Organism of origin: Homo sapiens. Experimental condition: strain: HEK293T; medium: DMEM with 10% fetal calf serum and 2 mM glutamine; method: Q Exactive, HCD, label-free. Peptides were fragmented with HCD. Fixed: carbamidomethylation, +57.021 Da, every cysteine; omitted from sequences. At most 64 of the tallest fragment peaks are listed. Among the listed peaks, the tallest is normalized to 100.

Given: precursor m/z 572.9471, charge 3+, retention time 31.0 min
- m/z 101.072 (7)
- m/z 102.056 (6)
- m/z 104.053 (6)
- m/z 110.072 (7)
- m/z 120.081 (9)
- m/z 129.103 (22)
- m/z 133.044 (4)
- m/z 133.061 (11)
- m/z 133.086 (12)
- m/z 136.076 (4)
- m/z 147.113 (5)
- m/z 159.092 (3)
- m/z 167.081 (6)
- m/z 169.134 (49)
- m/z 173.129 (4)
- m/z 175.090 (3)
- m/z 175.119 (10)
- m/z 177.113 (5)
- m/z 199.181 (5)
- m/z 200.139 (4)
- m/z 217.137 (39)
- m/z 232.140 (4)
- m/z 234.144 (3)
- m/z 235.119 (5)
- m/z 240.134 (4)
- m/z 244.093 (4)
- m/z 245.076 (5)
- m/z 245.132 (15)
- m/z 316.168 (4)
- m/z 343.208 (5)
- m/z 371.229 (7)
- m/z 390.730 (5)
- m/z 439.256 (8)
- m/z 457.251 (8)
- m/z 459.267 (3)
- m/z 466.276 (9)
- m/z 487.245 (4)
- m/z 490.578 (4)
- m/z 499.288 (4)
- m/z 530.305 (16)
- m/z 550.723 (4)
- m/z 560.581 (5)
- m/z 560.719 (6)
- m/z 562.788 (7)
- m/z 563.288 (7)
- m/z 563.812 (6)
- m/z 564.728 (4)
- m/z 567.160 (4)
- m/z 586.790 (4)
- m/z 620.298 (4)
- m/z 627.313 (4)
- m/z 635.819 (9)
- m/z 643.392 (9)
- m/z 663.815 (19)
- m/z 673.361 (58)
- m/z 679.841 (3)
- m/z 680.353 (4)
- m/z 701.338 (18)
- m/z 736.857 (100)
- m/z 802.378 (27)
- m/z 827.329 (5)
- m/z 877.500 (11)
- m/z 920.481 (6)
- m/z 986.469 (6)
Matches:
- LMAMQRPGPYDRPGAG (confidence 90%)
Calculated mass: 1715.8236 Da | Share of listed intensity explained: 39% | Cleavages seen: 6 of 15
Marked peaks: 101.07 (imm(Q)), 104.05 (imm(M)), 136.08 (imm(Y)), 217.14 (a2), 245.13 (b2), 316.17 (b3), 457.25 (y5), 487.25 (int AMQR), 562.79 (y11-18^2), 563.29 (y11-18^2 iso1), 635.82 (y12^2), 701.34 (y13^2), 736.86 (y14^2), 802.38 (y15^2), 986.47 (y10)